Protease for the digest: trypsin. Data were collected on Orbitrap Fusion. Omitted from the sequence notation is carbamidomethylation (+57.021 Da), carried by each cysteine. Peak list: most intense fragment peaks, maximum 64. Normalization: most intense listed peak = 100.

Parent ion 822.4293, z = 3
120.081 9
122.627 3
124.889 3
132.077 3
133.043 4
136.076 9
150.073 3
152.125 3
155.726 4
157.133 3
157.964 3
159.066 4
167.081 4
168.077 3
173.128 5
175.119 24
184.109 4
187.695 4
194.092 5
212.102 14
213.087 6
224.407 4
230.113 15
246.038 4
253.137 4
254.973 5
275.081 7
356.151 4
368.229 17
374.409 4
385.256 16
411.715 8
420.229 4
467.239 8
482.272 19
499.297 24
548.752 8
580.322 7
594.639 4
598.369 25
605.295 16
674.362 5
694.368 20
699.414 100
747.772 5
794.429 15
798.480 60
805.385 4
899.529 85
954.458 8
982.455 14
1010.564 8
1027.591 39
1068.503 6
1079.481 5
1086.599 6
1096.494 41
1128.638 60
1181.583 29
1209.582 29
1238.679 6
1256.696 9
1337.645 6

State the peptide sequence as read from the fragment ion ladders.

Precursor record: m/z 822.4293 | charge 3+ | neutral mass 2464.266 Da.

y series, reading in from the C-terminus, initial value water plus a proton (19.018):
y1 175.119: +156.101 = R
y3 385.256: +210.137 = a gap that may be L/I + P (this step gives no order)
y4 499.297: +114.041 = N
y5 598.369: +99.072 = V
y6 699.414: +101.045 = T
y7 798.480: +99.066 = V
y8 899.529: +101.049 = T
y9 1027.591: +128.062 = Q
y10 1128.638: +101.047 = T
y11 1256.696: +128.058 = Q
What is left from the last y ion to MH+: 1208.58 = a stretch that the mass alone does not identify

In the b series, reading runs from the N-terminus and begins at a proton (1.007):
b 467.239: +466.232 = a stretch that the mass alone does not identify
b 580.322: +113.083 = L/I
b 694.368: +114.046 = N
b 982.455: +288.087 = a gap that may be C(+57.02) + Q (this step gives no order)
b 1096.494: +114.039 = N
b 1209.582: +113.088 = L/I
b 1337.645: +128.063 = Q

Combined: <466.232>LN<288.087>NLQTQTVTVN<210.137>R. These steps give only the mass of each gap. Any L could be I.

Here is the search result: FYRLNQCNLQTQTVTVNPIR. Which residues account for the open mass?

- FYR: calculated 466.233, observed 466.232
- QC[+57.0215]: calculated 288.089, observed 288.087
- PI: calculated 210.137, observed 210.137
Calculated mass 2464.265 Da; observed 2464.266 Da.

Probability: 0.99
Explained peaks: 175.119 y1, 385.256 y3, 499.297 y4, 598.369 y5, 699.414 y6, 798.480 y7, 899.529 y8, 1027.591 y9, 1128.638 y10, 1256.696 y11, 467.239 b3, 580.322 b4, 694.368 b5, 411.715 b6(2+), 982.455 b7, 1096.494 b8, 548.752 b8(2+), 1209.582 b9, 605.295 b9(2+), 1337.645 b10, 368.229 y3-NH3, 482.272 y4-NH3, 1010.564 y9-NH3, 1238.679 y11-H2O, 1079.481 b8-NH3, 954.458 a7, 1068.503 a8, 1181.583 a9, 184.109 int. NP-CO, 212.102 int. NP, 230.113 int. QT, 275.081 int. CN, 120.081 imm. F, 133.043 imm. C(cam), 136.076 imm. Y